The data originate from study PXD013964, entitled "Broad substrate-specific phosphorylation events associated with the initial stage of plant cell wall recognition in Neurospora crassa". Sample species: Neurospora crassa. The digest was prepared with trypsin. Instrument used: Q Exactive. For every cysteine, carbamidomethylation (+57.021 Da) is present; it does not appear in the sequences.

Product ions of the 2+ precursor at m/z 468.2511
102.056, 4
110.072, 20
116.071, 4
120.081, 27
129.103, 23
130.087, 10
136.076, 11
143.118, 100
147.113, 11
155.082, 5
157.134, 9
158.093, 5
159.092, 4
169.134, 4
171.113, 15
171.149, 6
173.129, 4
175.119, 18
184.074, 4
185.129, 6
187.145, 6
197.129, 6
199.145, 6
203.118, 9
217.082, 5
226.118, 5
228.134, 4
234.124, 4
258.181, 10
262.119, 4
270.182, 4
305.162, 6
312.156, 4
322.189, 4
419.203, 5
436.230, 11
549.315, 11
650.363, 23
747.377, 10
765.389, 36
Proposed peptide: GIDTLNFR
Assignment confidence: 99%
Chemical formula: C41H66N12O13
Monoisotopic mass: 934.4872 Da
Matched intensity: 62%
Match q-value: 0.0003
Taxon: Neurospora crassa
Residues whose order the peaks leave open: G1-I2
Ion assignments:
102.056, 4 unknown
110.072, 20 unknown
116.071, 4 unknown
120.081, 27 F immonium
129.103, 23 unknown
130.087, 10 unknown
136.076, 11 unknown
143.118, 100 a2
147.113, 11 unknown
155.082, 5 unknown
157.134, 9 unknown
158.093, 5 y1-NH3
159.092, 4 unknown
169.134, 4 unknown
171.113, 15 b2
171.149, 6 unknown
173.129, 4 unknown
175.119, 18 y1
184.074, 4 unknown
185.129, 6 unknown
187.145, 6 unknown
197.129, 6 unknown
199.145, 6 unknown
203.118, 9 unknown
217.082, 5 internal DT
226.118, 5 unknown
228.134, 4 internal LN
234.124, 4 internal NF-CO
258.181, 10 unknown
262.119, 4 internal NF
270.182, 4 unknown
305.162, 6 y2-NH3
312.156, 4 unknown
322.189, 4 y2
419.203, 5 y3-NH3
436.230, 11 y3
549.315, 11 y4
650.363, 23 y5
747.377, 10 y6-H2O
765.389, 36 y6